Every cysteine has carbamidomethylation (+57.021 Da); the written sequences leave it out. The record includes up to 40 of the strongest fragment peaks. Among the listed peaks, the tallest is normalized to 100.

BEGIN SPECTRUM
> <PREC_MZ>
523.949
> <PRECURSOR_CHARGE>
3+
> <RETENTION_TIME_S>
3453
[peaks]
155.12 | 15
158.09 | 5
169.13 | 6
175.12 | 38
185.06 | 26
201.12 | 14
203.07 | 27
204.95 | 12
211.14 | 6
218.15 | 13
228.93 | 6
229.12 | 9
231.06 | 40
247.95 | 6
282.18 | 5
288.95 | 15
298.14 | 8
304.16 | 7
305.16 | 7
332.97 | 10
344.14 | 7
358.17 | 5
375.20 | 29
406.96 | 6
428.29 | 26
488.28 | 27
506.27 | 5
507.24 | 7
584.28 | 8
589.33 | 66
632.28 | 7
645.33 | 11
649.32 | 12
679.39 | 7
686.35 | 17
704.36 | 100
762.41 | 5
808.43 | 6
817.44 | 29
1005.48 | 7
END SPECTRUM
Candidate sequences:
1) [Delta:H(2)C(2)]-KYTTELENHPLAK - probable
Calculated mass: 1568.8199 Da
Order taken from the database: Y2-E5, P10-L11, A12-K13
Ion assignments: {"b1": 155.12, "y2-NH3": 201.12, "y2": 218.15, "y4": 428.29, "b5": 649.32, "y6": 679.39, "b6": 762.41, "y7": 808.43, "b8": 1005.48}

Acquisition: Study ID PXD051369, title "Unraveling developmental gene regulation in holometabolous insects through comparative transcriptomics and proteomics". This one is from Bombyx mori. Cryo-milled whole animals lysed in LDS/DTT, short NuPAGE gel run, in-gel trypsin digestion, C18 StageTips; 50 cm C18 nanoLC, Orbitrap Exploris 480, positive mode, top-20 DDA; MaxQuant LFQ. Cleavage enzyme: trypsin. Fragmentation was carried out by HCD, with Orbitrap Exploris 480 as the instrument.